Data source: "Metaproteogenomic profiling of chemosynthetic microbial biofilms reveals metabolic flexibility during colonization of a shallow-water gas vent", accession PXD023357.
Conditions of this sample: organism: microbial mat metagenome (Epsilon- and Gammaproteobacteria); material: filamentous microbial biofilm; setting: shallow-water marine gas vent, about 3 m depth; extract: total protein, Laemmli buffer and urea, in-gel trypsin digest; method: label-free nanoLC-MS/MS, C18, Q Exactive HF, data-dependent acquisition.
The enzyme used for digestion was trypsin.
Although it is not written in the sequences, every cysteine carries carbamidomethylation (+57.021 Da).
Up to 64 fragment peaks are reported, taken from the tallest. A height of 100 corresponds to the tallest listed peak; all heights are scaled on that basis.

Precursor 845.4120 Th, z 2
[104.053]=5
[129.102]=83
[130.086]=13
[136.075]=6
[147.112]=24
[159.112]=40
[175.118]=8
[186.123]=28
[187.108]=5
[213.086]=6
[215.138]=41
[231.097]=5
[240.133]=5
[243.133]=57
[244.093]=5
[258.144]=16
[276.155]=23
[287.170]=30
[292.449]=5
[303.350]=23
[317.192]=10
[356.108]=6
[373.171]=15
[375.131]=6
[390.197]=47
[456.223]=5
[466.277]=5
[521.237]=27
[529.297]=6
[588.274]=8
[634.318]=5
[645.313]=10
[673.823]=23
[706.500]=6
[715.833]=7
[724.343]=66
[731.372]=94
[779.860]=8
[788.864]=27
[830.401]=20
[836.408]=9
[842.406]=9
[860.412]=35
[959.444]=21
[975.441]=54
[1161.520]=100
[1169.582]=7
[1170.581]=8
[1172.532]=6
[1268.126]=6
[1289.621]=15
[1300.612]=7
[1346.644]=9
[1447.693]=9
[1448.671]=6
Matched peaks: y1 +K at 147.112, y2 +E at 276.155, y3 +N at 390.197, y4 +M at 521.237, y5 +L at 634.318, y6 +P at 731.372, y7 +E at 860.412, y8 +D at 975.441, y9 +W at 1161.520, y10 +K at 1289.621, y10²⁺ at 645.313, y11 +G at 1346.644, y11²⁺ at 673.823, y12 +T at 1447.693, y12²⁺ at 724.343, y13²⁺ +E at 788.864, b2 +IE at 243.133, b5 +TGK at 529.297, b7 +WD at 830.401, b8 +E at 959.444, b10 +PL at 1169.582, b11 +M at 1300.612, y1-H2O at 129.102, y1-NH3 at 130.086, y2-H2O at 258.144, y3-NH3 at 373.171, y7-H2O at 842.406, y12-NH3²⁺ at 715.833, y13-H2O²⁺ at 779.860, a2 at 215.138, parent-H2O²⁺ at 836.408, GK internal at 186.123, ET-H2O internal at 213.086, ET internal at 231.097, NE internal at 244.093, TGK internal at 287.170, MNE internal at 375.131, PLMN internal at 456.223, M immonium at 104.053, b10+i at 1170.581
Interpretation: IETGKWDEPLMNEK, probability 99%
Molecular formula: C74H116N18O25S
Calculated monoisotopic mass: 1688.8080 Da
Mass error: +0.9 ppm
Matched intensity: 87%
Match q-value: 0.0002
Order not fixed by the main ion series: none